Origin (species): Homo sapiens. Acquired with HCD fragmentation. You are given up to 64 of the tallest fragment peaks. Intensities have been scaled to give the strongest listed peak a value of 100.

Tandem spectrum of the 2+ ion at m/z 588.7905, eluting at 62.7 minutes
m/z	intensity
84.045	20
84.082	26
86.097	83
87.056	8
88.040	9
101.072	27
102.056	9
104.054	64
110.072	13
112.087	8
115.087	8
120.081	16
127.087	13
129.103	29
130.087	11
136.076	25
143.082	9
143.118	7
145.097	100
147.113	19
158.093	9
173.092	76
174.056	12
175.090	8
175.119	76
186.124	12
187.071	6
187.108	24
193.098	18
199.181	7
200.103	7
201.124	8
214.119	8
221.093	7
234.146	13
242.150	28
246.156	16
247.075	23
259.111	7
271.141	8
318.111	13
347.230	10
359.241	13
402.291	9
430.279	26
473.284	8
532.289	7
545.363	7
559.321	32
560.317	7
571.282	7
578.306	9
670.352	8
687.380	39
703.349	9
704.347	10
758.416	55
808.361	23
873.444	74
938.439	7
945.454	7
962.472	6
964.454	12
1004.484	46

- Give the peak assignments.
  y1 at 175.12 | y2 at 246.16 | y3 at 359.24 | y4 at 430.28 | y5 at 559.32 | y6 at 687.38 | y7 at 758.42 | y8 at 873.44 | y9 at 1004.48 | b2 at 173.09 | y1-NH3 at 158.09 | y6-NH3 at 670.35 | a2 at 145.10 | internal DA at 187.07 | internal AQ at 200.10 | internal MD at 247.08 | internal AMD at 318.11 | imm. E-H2O at 84.05 | imm. L/I at 86.10 | imm. D at 88.04 | imm. Q at 101.07 | imm. E at 102.06 | imm. M at 104.05 | imm. R-NH3 at 112.09

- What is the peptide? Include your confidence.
  TAMDAQEALAR (confidence 0.99)